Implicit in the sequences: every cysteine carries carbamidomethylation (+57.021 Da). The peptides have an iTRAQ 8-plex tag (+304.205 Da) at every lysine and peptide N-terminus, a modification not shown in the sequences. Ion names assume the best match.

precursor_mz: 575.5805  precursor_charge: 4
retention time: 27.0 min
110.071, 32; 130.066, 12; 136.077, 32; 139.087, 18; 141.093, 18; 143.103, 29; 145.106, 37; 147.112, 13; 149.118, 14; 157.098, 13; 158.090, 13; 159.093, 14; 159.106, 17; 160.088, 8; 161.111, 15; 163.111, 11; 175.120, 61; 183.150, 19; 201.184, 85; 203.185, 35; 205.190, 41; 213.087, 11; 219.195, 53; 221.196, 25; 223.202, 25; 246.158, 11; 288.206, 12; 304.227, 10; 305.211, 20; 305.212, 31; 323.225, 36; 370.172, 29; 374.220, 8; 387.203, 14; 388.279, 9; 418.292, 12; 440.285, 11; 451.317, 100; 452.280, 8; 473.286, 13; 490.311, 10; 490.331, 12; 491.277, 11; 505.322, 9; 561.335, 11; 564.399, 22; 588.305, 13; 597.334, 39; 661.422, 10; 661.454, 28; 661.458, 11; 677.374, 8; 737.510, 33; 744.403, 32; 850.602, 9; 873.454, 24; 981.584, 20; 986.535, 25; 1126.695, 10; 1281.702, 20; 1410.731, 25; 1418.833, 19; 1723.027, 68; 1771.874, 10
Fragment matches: 451.32 -> y1 | 564.40 -> y2 | 661.45 -> y3 | 737.51 -> b1 | 981.58 -> b3 | 1281.70 -> b5 | 1410.73 -> b6 | 159.09 -> Imm-W | 305.21 -> cleaved tag
Ranking:
1) KEDWNEIDPIK	99%
Modified residues: only the fixed ones
Monoisotopic mass: 2298.2988 Da
Precursor error: -2.6 ppm
Bonds covered: 7 of 10
Protein match: Polypeptide N-acetylgalactosaminyltransferase (GALNT2, A0ABI7X9W8)
Position in protein: 42-52
Order not shown by the fragments: E2-D3, W4-N5, I7-D8

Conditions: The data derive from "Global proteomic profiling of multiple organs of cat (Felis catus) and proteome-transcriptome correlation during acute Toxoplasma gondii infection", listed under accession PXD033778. Source species: Felis catus. Sample details: time: 7 days post-infection. Digestion was done with trypsin. Data acquired on TripleTOF 5600.